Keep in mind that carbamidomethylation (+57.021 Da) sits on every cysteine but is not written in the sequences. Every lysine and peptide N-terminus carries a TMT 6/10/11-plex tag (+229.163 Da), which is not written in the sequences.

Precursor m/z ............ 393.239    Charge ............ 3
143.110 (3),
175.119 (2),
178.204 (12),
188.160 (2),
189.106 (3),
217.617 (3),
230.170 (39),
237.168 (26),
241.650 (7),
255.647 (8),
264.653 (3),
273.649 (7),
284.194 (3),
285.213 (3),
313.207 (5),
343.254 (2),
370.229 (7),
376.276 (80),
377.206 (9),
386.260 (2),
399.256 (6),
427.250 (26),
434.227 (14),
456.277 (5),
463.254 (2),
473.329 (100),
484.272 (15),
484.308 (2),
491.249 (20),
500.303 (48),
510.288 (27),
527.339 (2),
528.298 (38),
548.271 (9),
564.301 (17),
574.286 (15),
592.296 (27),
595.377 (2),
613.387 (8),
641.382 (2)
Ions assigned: 230.17 intact tag, 237.17 y2++, 370.23 b2-CH4SO, 376.28 y1, 377.21 b1, 427.25 b3-CH4SO, 434.23 b2, 463.25 a3, 473.33 y2, 491.25 b3, 528.30 b4-CH4SO, 564.30 a4, 574.29 b4-H2O, 592.30 b4, 641.38 b5-CH4SO
Candidate: M(ox)GGTLPK, secure
Chemical formula: C46[13C]8H94N10[15N]2O14S
Cleavages seen: 6 of 6
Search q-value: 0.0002
Protein: Glycine N-acyltransferase-like protein Keg1 (Keg1, Q9DCY0)
Stretches of unproven order: none

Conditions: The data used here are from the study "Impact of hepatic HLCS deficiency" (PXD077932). Species sampled: Mus musculus. Sample conditions: run type: fraction series; material: liver; genotype: Hlcs floxed; time: 24 h fasted; tmt mix: eGFP-injected control and iCre-injected Hlcs liver knockout; fraction: 4. enzyme=trypsin. Run on Orbitrap Fusion Lumos, fragmented with HCD.